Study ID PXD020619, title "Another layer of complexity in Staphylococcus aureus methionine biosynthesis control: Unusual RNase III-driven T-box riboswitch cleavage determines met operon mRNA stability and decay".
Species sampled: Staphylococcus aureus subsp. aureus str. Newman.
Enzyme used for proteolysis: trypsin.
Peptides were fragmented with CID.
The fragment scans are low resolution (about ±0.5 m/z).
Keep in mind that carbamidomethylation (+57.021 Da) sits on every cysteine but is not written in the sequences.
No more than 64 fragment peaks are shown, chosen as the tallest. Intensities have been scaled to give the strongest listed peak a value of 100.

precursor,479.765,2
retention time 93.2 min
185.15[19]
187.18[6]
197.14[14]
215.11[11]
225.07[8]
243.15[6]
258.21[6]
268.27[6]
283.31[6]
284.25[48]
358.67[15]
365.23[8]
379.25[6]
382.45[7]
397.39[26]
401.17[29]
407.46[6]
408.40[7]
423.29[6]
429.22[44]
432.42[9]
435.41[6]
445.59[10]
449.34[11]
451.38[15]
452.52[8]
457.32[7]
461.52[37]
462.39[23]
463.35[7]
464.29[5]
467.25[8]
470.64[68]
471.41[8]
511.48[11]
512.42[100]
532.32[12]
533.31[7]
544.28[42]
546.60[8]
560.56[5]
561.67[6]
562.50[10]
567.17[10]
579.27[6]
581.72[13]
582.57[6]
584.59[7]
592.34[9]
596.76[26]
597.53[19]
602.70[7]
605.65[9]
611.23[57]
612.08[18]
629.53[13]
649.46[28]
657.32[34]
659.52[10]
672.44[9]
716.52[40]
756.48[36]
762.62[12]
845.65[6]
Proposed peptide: ELGFDIVR(+10), probability 99%
Calculated mass: 957.5159 Da
Matched intensity: 44%
Backbone bonds with an ion: 6 of 7
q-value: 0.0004
Protein match: tRNA uridine 5-carboxymethylaminomethyl modification enzyme MnmG (mnmG, A6QKK1)
Protein positions: 187-194
Protein's organism: Staphylococcus aureus
Precursor neutral mass: 957.515 Da
Stretches of unproven order: E1-L2
Marked peaks:
- y4, 512.42
- prec-H2O++, 470.64
- y2, 284.25
- b4-H2O, 429.22
- b5-H2O, 544.28
- y6, 716.52
- b7-H2O, 756.48
- b6-H2O, 657.32
- y3, 397.39
- y1, 185.15
- y5, 659.52
- b2, 243.15